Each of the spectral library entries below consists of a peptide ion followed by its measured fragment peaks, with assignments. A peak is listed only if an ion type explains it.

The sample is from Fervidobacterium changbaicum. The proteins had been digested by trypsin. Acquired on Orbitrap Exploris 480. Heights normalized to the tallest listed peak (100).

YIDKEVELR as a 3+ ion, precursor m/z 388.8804
136.08	100	Imm-Y
158.09	7	y1-NH3
175.12	13	y1
249.16	17	a2
288.20	18	y2
373.17	4	internal DKE
378.72	4	y6-NH3++
387.23	9	y6++
417.25	13	y3
435.74	4	y7-H2O++
444.74	11	y7++
501.29	4	y8++
516.31	14	y4
627.35	4	y5-H2O
645.36	29	y5
773.45	6	y6
888.47	9	y7
Assignment confidence: 0.99

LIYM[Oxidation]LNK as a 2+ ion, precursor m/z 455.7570
129.10	21	y1-H2O
130.09	3	y1-NH3
136.08	23	Imm-Y
147.11	8	y1
199.18	100	a2
227.18	13	b2
228.13	3	internal LN
244.13	5	y2-NH3
261.16	19	y2
311.11	22	internal YM[Oxidation]
342.67	2	y5++
374.24	19	y3
424.19	8	internal IYM[Oxidation]
521.27	11	y4
538.24	3	internal YM[Oxidation]LN
620.34	45	y5-CH4SO
684.34	52	y5
733.42	10	y6-CH4SO
797.42	14	y6
Assignment confidence: 0.99

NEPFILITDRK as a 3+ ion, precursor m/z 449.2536
120.08	24	Imm-F
152.11	6	y2++
199.18	14	internal IL-CO
216.10	63	a2
217.13	81	internal PF-CO
226.08	24	b2-H2O
227.17	7	internal IL
233.16	27	internal FI-CO
244.09	24	b2
245.13	100	internal PF
260.15	6	y4++
261.16	15	internal FI
303.21	21	y2
316.69	6	y5++
358.21	43	internal PFI
368.22	15	y9+++
373.23	15	y6++
418.24	12	y3
429.77	10	y7++
471.29	14	internal PFIL
503.31	20	y8++
519.29	87	y4
551.83	28	y9++
632.37	73	y5
745.45	90	y6
858.54	60	y7
1005.60	22	y8
Assignment confidence: 0.99

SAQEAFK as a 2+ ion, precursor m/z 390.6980
120.08	30	Imm-F
129.10	54	y1-H2O
130.09	24	y1-NH3
131.08	100	a2
147.11	51	y1
159.08	29	b2
200.10	4	internal AQ
258.11	5	internal QE
276.17	4	y2-H2O
294.18	19	y2
302.66	6	y5-H2O++
311.14	5	internal AQE-H2O
329.14	7	internal AQE
365.22	14	y3
494.26	12	y4
604.31	12	y5-H2O
605.29	31	y5-NH3
622.32	18	y5
693.36	9	y6
Assignment confidence: 0.99

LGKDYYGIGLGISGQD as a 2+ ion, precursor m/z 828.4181
136.08	100	Imm-Y
143.12	72	a2
244.09	47	y2-H2O
245.08	75	y2-NH3
262.10	79	y2
273.12	57	internal SGQ
302.10	46	y3-NH3
319.12	35	y3
389.13	55	y4-NH3
406.16	55	y4
414.24	34	b4
577.30	42	b5
740.36	39	b6
746.38	44	y8
797.39	35	b7
910.46	77	b8
967.48	43	b9
1137.58	51	b11
Assignment confidence: 0.99